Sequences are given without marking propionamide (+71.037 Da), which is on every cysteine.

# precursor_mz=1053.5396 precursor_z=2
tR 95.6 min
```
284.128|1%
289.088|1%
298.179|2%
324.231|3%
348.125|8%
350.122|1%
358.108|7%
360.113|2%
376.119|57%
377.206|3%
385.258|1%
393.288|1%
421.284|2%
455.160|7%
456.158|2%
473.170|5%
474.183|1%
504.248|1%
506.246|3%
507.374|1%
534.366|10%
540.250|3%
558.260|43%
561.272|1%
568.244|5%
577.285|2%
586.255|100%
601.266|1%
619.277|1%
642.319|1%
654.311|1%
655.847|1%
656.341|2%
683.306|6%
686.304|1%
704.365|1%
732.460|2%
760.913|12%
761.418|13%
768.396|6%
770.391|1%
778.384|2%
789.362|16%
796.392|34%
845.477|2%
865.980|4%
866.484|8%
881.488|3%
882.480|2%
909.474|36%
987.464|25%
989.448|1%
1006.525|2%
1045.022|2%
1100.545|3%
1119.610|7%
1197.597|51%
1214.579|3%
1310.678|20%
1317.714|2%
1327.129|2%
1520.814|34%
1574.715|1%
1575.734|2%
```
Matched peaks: 586.255 b5; 376.119 b3; 1197.597 y11; 558.260 a5; 909.474 b8; 796.392 b7; 1520.814 y14; 987.464 y9; 1310.678 y12; 789.362 y7; 761.418 y14^2+i; 760.913 y14^2; 534.366 internal PIPIL; 348.125 a3; 1119.610 b10; 455.160 b4-18; 358.108 b3-18; 768.396 a7; 683.306 b6; 473.170 b4; 568.244 b5-18; 865.980 y16^2; 506.246 y4; 324.231 internal IPI; 377.206 y3; 1100.545 y10; 421.284 internal PIPI; 1045.022 parent-17^2; 577.285 y5; 1317.714 b12; 1006.525 b9; 778.384 b7-18; 655.847 y12^2; 289.088 b2
Candidate sequences:
1. [+27.9949]-MESPIPILPLPTPDAETEK (fairly confident, 90%)
Mods: formylation on the N-terminus
Elemental formula: C94H152N20O32S
Calculated monoisotopic mass: 2105.0602 Da
Intensity explained: 91%
Precursor neutral mass: 2105.065 Da

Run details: Source species: Homo sapiens. Conditions of this sample: material: cerebral cortex; clinical group: chronic traumatic encephalopathy; extract: sarkosyl-insoluble fraction. Digestion: trypsin. Acquisition was done on timsTOF Pro.